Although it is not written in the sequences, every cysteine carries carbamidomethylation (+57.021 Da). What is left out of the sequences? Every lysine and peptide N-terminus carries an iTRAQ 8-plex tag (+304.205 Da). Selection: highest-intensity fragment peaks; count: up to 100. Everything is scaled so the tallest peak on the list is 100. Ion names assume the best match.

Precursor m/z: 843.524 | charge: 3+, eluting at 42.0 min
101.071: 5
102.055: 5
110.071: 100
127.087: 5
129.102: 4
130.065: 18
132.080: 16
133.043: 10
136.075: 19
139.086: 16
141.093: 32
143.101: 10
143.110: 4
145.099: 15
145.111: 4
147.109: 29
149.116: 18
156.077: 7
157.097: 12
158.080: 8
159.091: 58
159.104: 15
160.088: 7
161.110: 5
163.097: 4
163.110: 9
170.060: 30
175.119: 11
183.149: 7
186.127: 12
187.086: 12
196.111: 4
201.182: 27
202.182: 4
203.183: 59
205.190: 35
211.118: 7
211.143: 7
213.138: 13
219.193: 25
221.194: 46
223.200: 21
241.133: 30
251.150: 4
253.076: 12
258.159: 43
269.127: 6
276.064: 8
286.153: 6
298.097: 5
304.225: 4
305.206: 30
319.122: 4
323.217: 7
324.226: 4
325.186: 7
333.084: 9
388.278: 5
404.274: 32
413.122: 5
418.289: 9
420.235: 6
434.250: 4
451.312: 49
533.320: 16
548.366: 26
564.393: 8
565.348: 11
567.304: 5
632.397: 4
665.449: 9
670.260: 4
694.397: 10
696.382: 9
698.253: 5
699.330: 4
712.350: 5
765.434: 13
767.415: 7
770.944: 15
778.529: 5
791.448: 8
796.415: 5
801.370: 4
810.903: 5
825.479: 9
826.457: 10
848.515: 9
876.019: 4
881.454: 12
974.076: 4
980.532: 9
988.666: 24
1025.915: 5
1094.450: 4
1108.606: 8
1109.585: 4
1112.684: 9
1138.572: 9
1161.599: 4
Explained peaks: 101.07 is imm Q; 102.06 is imm E; 136.08 is imm Y; 324.23 is y(3)-18^2+; 404.27 is b(1); 451.31 is y(1); 533.32 is b(2); 564.39 is y(2); 665.45 is y(3); 696.38 is b(3); 767.42 is b(4); 770.94 is b(8)^2+; 778.53 is y(4); 876.02 is b(10)^2+; 881.45 is b(5); 974.08 is b(12)-18^2+; 980.53 is b(6); 988.67 is y(6); 1108.61 is b(7)
Putative IDs:
* VEYANVQKPILTIK: almost certain
PTMs: only the fixed ones
Chemical formula: C96[13C]21H198N27[15N]3O30
Monoisotopic mass: 2527.5506 Da
Backbone bonds with an ion: 12 of 13
Measured neutral mass: 2527.550 Da
Order taken from the database: P9-I10

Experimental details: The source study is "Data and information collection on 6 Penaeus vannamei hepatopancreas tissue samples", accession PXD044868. The sample was sourced from Penaeus vannamei. Recorded for this sample: material: hepatopancreas; treatment: white spot syndrome virus infection; time: 12 h post infection. The digestion used trypsin. MS instrument: Q Exactive HF.